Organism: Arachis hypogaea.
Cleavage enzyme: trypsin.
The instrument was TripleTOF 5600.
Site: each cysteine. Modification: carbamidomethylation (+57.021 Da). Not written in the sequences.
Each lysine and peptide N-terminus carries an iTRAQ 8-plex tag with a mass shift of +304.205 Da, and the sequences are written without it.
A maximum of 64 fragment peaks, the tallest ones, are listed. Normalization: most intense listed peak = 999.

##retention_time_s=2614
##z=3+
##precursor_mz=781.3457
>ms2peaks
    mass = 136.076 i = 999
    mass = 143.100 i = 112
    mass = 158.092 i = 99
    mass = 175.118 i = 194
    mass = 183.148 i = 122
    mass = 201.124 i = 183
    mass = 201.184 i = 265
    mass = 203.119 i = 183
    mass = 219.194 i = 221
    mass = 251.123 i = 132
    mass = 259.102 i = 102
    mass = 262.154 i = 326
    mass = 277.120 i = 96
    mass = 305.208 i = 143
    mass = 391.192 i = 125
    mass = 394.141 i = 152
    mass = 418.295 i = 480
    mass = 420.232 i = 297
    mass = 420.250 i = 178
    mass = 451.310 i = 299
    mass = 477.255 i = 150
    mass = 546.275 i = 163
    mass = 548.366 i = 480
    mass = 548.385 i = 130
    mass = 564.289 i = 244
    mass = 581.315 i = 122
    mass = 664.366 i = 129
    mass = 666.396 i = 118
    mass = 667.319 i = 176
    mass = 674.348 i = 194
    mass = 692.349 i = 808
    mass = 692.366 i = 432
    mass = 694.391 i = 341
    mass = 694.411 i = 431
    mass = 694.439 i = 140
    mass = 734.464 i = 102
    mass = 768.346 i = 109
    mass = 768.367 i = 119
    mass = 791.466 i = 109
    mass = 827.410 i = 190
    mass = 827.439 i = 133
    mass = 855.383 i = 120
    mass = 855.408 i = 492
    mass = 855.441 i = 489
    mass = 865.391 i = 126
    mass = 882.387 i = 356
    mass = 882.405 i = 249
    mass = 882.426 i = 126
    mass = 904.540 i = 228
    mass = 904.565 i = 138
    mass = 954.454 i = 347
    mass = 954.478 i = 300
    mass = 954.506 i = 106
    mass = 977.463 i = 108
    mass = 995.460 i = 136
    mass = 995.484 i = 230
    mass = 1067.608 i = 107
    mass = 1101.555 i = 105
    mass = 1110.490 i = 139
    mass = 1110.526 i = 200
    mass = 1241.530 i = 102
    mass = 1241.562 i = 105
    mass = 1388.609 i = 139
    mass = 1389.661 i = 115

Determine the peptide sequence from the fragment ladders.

Precursor (3+) at m/z 781.3457: neutral mass 2341.015 Da.

In the y series, reading runs from the C-terminus and begins at water plus a proton (19.018):
y1 175.118: +156.100 = R
y2 262.154: +87.036 = S
y3 391.192: +129.038 = E
y 768.346: +377.154 = an unassigned stretch
y 882.387: +114.041 = N
y 995.484: +113.097 = L/I
y 1241.562: +246.078 = a gap (could be D + M, in either order)
From the final y ion to the whole peptide (MH+): 1100.46 = an unassigned stretch

In the b series, reading runs from the N-terminus and begins at a proton (1.007):
b1 420.232: +419.225 = D with the terminal +304.21
b2 477.255: +57.023 = G
b3 564.289: +87.034 = S
b4 692.349: +128.060 = Q
b5 855.408: +163.059 = Y
b6 954.478: +99.070 = V
b7 1101.555: +147.077 = F

The steps fix DGSQYVF<246.078>LN<377.154>ESR, where a mass stands for residues that they leave open. Mass does not tell L from I, so L stands for either.

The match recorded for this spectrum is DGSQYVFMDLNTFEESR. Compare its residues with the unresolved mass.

246.078 Da is MD, whose residues add up to 246.067.
377.154 Da is TFE, whose residues add up to 377.159.
The whole peptide comes to 2341.084 Da, against 2341.015 measured.

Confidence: 99%
What each peak is:
m/z 136.076: immonium Y
m/z 158.092: y1-NH3
m/z 175.118: y1
m/z 259.102: FE-H2O internal
m/z 262.154: y2
m/z 277.120: FE internal
m/z 305.208: intact tag
m/z 391.192: y3
m/z 394.141: FMD internal
m/z 420.232: b1
m/z 477.255: b2
m/z 546.275: b3-H2O
m/z 564.289: b3
m/z 674.348: b4-H2O
m/z 692.349: b4
m/z 768.346: y6
m/z 827.410: a5
m/z 855.408: b5
m/z 882.387: y7
m/z 954.478: b6
m/z 977.463: y8-H2O
m/z 995.484: y8
m/z 1101.555: b7
m/z 1110.490: y9
m/z 1241.562: y10
m/z 1388.609: y11
Probable second peptide in the scan: LFEPIYDQTDGGDGYVSVEVSPK, 4+, precursor 781.63. Ions: y1 451.310, y2 548.366, b3 694.411, y4 734.464, b4 791.466, b5 904.540, b6 1067.608